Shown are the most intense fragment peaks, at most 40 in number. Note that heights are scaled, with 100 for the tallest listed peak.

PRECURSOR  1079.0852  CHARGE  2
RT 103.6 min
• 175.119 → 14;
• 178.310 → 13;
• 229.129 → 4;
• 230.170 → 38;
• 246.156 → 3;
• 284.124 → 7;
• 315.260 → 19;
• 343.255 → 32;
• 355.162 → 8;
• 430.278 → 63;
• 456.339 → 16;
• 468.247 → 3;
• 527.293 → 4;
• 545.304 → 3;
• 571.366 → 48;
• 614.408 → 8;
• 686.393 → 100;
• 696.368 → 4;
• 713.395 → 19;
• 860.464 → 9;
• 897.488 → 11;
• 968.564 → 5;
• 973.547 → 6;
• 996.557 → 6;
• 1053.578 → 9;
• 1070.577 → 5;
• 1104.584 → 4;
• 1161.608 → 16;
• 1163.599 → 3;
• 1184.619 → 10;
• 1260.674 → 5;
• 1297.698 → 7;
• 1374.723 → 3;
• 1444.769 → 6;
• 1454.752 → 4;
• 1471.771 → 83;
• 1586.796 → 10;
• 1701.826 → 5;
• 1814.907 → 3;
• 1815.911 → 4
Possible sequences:
  (tmt)-LLDDPNVGMLFPADAIAR: more likely than not, 75%
  (tmt)-LLDDPNVGMIFPADAIAR: less likely, 25%
These differ only by I and L, which have the same mass.
Precursor neutral mass: 2156.156 Da
Ions assigned (best match):
- y1, 175.119
- y2-17, 229.129
- cleaved tag, 230.170
- y2, 246.156
- int PAD, 284.124
- a1, 315.260
- b1, 343.255
- int PADA, 355.162
- y4, 430.278
- b2, 456.339
- int PADAI, 468.247
- y5-18, 527.293
- y5, 545.304
- b3, 571.366
- b4, 686.393
- y7-17, 696.368
- y7, 713.395
- y8, 860.464
- b6, 897.488
- a7, 968.564
- y9, 973.547
- b7, 996.557
- b8, 1053.578
- p-17^2, 1070.577
- y10, 1104.584
- y11, 1161.608
- b9, 1184.619
- y12, 1260.674
- b10, 1297.698
- y13, 1374.723
- b11, 1444.769
- y14-17, 1454.752
- y14, 1471.771
- y15, 1586.796
- y16, 1701.826
- y17, 1814.907
- y17+i, 1815.911

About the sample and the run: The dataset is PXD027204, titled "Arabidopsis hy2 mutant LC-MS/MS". The sample was taken from Arabidopsis thaliana. Sample details: strain: Col-4; material: seedlings; genotype: wild type; medium: half-strength Murashige and Skoog, 1% sucrose, agar; fraction: 5. The proteins were cleaved with trypsin. The mass spectrometer used was Orbitrap Fusion Lumos, with HCD as the fragmentation method.